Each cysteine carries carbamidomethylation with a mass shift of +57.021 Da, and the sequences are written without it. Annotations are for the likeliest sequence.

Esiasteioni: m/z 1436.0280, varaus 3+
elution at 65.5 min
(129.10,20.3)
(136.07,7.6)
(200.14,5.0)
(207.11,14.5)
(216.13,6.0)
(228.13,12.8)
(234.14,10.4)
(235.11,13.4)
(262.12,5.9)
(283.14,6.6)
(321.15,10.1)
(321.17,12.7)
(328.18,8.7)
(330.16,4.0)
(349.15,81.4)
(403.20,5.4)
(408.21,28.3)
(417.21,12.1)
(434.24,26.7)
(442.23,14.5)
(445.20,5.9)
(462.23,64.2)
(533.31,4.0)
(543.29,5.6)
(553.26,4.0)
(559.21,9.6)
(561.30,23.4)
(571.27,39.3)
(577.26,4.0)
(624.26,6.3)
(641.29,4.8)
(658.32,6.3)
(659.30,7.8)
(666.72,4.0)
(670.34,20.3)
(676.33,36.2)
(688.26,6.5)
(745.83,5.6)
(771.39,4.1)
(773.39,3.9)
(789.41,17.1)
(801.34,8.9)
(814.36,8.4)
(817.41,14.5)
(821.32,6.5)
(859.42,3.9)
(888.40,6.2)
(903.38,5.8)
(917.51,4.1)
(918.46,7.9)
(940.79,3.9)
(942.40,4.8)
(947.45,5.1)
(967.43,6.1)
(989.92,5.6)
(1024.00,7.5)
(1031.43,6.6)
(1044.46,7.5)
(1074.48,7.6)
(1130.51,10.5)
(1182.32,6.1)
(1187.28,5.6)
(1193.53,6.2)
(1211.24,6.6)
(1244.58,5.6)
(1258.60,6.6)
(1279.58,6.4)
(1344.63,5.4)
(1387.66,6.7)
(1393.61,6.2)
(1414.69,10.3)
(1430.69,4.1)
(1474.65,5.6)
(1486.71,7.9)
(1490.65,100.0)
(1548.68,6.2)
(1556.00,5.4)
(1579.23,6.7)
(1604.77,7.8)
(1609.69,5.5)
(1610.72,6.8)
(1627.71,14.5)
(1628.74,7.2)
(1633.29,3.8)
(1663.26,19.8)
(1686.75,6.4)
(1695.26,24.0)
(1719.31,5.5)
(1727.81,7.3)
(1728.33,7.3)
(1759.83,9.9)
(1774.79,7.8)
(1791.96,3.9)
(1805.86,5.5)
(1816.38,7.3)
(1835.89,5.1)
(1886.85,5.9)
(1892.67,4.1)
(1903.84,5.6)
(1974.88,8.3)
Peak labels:
y2: 234.14
y3: 321.17
y4: 408.21
y5: 571.27
y6: 670.34
y7: 817.41
y8: 918.46
y11: 1279.58
y12: 1393.61
y13: 1490.65
y13++: 745.83
y14: 1627.71
y14++: 814.36
y15: 1774.79
y16: 1903.84
y17: 1974.88
y20++: 1130.51
y22++: 1244.58
y30++: 1695.26
b2: 235.11
b3: 349.15
b4: 462.23
b5: 561.30
b6: 676.33
b7: 789.41
b8: 917.51
b14: 1604.77
b15++: 859.42
b18++: 1024.00
y1-H2O: 129.10
y2-H2O: 216.13
y5-H2O: 553.26
y14-H2O: 1609.69
y30-CH4SO++: 1663.26
y30-NH3++: 1686.75
b4-NH3: 445.20
b5-H2O: 543.29
b6-H2O: 658.32
b6-NH3: 659.30
b7-H2O: 771.39
b29-H2O++: 1628.74
a2: 207.11
a3: 321.15
a4: 434.24
a5: 533.31
int. NI-CO: 200.14
int. NI: 228.13
int. FN: 262.12
int. PAN: 283.14
int. IVD: 328.18
int. TEV: 330.16
int. NIVD: 442.23
int. PANM(+15.99)E: 559.21
int. PANM(+15.99)EE: 688.26
imm(Y): 136.07
Proposed peptide: SFNIVDIKPANM(+15.99)EELTEVITAAEFHPNSCNTFVYSSSK
Confidence in the match: 99%
PTMs: oxidation on M12 | Elemental formula: C189H289N47O64S2 | Calculated monoisotopic mass: 4305.0246 Da | Error: +8.7 ppm | Order not shown by the fragments: S1-F2, P9-E14, E17-V18, I19-A21, S28-N30, S37-K38

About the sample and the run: Sample from Homo sapiens. Digestion: trypsin. The peptide ions were fragmented by HCD.